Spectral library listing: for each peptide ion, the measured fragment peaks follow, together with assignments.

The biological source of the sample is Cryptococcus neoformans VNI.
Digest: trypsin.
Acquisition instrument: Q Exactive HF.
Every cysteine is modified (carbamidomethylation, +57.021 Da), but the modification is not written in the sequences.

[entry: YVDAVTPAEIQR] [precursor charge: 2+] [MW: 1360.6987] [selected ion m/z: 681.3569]
72.081/96(V immonium) 136.076/539(Y immonium) 171.113/22(internal AV) 175.119/47(y1) 187.071/46(internal DA)
201.123/23(internal VT) 212.665/21 212.682/254 212.693/65 235.144/999(a2)
258.145/20 263.139/509(b2) 272.159/23(internal AVT) 286.139/219(internal VDA) 303.177/33(y2)
317.186/21 334.177/19 350.134/36 369.176/36 378.165/448(b3)
385.208/70(internal VDAV) 387.186/78(internal DAVT) 407.721/20(y7(2+)) 416.261/43(y3) 421.207/90(a4)
449.203/541(b4) 502.266/22 503.249/36 520.276/134(a5) 532.238/88
545.303/27(y4) 548.271/171(b5) 550.250/67 616.336/20(y5) 621.323/21(a6)
631.308/61(b6-H2O) 649.320/71(b6) 713.393/567(y6) 814.441/332(y7) 913.506/43(y8)
$$$$
How sure: 0.99

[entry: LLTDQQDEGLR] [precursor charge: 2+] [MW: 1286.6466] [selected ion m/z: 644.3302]
70.066/46 72.081/109 74.061/40(T immonium) 84.045/26(E-H2O immonium) 86.097/665(L/I immonium)
101.071/56(Q immonium) 110.071/29 120.081/29 129.102/107 147.113/32
156.076/44 157.133/41 171.113/28(internal GL) 175.119/109(y1) 185.129/41
199.180/999(a2) 201.123/31 215.139/41(internal LT) 217.081/76(internal TD) 227.175/739(b2)
229.118/63 288.203/29(y2) 300.155/52(internal EGL) 328.222/135(b3) 345.140/45(internal TDQ)
345.224/43(y3) 371.191/26 423.208/26(y7(2+)) 442.228/29 443.249/58(b4)
458.224/29(internal LTDQ) 474.266/142(y4) 494.308/27 522.735/36(y9-NH3(2+)) 531.246/152(y9(2+))
587.788/60(y10(2+)) 589.293/190(y5) 635.325/161(precursor-H2O(2+)) 717.352/120(y6) 845.407/28(y7)
$$$$
How sure: 0.99

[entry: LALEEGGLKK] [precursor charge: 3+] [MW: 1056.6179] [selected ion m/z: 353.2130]
55.055/38 56.331/22 57.203/28 68.866/30 72.082/287
80.754/26 81.027/26 82.051/23 84.045/34(E-H2O immonium) 86.097/999(L/I immonium)
86.970/25 102.056/22(E immonium) 114.448/23 116.841/26 126.987/23
128.298/24 129.103/98(y1-H2O) 130.087/30(y1-NH3) 135.022/25 141.078/23
145.097/30 147.113/42(y1) 157.134/458(a2) 159.113/59 159.825/26
185.129/216(b2) 208.182/27 215.139/100(internal LE-CO) 243.134/91(internal LE) 318.412/23
385.257/37 435.108/25 437.256/67(y8(2+)) 472.776/37(y9(2+)) 480.767/32
502.335/42(y5) 631.377/95(y6) 712.601/56 760.421/68(y7) 892.498/34
$$$$
How sure: 0.99

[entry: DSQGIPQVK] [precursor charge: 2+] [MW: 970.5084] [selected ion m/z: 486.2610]
70.066/38(P immonium) 84.045/93(Q-NH3 immonium) 86.097/100(L/I immonium) 88.040/88(a1) 101.071/522(Q immonium)
129.102/30(y1-H2O) 130.086/37(y1-NH3) 147.113/127(y1) 157.061/30 175.071/203(a2)
185.056/89(b2-H2O) 186.087/27(internal QG) 202.082/77 203.066/178(b2) 216.098/53(internal SQ)
226.119/91(internal PQ) 236.150/35(y4(2+)) 246.181/78(y2) 254.150/52 295.103/23
299.171/25(internal QGI) 301.114/24 313.114/144(b3-H2O) 325.187/83(internal PQV) 331.125/50(b3)
370.135/83(b4-H2O) 374.240/34(y3) 376.226/195 385.232/78(y7(2+)) 388.146/274(b4)
468.743/26 471.292/999(y4) 473.235/59(a5) 483.219/31(b5-H2O) 484.201/24(b5-NH3)
501.230/46(b5) 584.376/58(y5) 641.398/398(y6) 752.429/47(y7-NH3) 769.455/26(y7)
$$$$
How sure: 0.99